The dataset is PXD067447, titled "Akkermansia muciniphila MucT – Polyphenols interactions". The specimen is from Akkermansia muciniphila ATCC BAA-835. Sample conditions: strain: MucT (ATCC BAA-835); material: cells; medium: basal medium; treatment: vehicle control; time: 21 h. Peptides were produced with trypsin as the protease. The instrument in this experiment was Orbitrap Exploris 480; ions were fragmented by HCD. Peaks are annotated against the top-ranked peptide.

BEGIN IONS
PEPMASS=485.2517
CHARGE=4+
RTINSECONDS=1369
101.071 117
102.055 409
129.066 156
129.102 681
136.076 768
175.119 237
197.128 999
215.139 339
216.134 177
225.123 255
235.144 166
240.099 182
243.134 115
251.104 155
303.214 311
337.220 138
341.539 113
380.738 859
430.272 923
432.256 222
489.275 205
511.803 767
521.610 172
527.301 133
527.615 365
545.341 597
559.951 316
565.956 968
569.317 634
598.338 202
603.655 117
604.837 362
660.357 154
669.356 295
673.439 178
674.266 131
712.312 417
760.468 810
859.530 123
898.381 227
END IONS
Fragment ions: y1 +R 175.12; y2 +K 303.21; y3 +E 432.26; y4 +L 545.34; y5 +K 673.44; y5^2 337.22; y6 +S 760.47; y6^2 380.74; y7 +V 859.53; y7^2 430.27; y8^2 +Y 511.80; y8^3 341.54; y9^2 +D 569.32; y10^2 +A 604.84; y11^2 +E 669.36; y12^3 +K 489.28; y13^3 +D 527.62; y14^3 +D 565.96; y15^3 +L 603.66; b2 +EL 243.13; y11-18^2 660.36; b2-18 225.12; b6-18 712.31; b8-18 898.38; a1 102.06; a2 215.14; SK internal 216.13; imm Y 136.08
Peptide: ELDDKEADYVSKLEKR (99%)
Modifications: none; Molecular formula: C83H136N22O31; Calculated mass: 1936.9742 Da; Intensity explained: 76%; Protein match: Non-specific serine/threonine protein kinase (Amuc_1769, B2UMN1); Residues: 120-135; Order taken from the database: none